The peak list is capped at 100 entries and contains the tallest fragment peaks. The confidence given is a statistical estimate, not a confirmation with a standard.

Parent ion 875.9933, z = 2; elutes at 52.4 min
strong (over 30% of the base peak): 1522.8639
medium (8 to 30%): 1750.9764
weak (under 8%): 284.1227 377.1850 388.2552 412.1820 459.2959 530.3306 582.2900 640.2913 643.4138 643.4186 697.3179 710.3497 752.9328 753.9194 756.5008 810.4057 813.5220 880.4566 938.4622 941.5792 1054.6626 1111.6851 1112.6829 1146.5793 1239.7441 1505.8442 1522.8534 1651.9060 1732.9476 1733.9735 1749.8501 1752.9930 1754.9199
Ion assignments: y4 (388.2552); y5 +A (459.2959); y6 +A (530.3306); y7 +I (643.4138); y8 +L (756.5008); y9 +G (813.5220); y10 +Q (941.5792); y11 +L (1054.6626); y12 +G (1111.6851); y13 +Q (1239.7441); y16 +PAD (1522.8639); y17 +Q[Deamidated] (1651.9060); b6 (640.2913); b7 +G (697.3179); b8 +L (810.4057); b9 +Q (938.4622); y16-NH3 (1505.8442); y16-H2O(2+) (752.9328); precursor (1750.9764); int(PAD) (284.1227); int(PADQ) (412.1820); int(PADQGL) (582.2900); y12 iso1 (1112.6829)
Leading candidate: VQ[Deamidated]PADQGLQGLIAAGLAK
Confidence: 98%
Elemental formula: C77H131N21O25; Share of listed intensity explained: 88%; Bonds covered: 12 of 17; Order taken from the database: P3-D5, G15-K18

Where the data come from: Organism: Chryseobacterium nematophagum. Sample conditions: material: culture supernatant (secreted proteins); time: overnight culture; extract: TCA precipitation. The sample was digested using trypsin. Acquisition was done on timsTOF HT.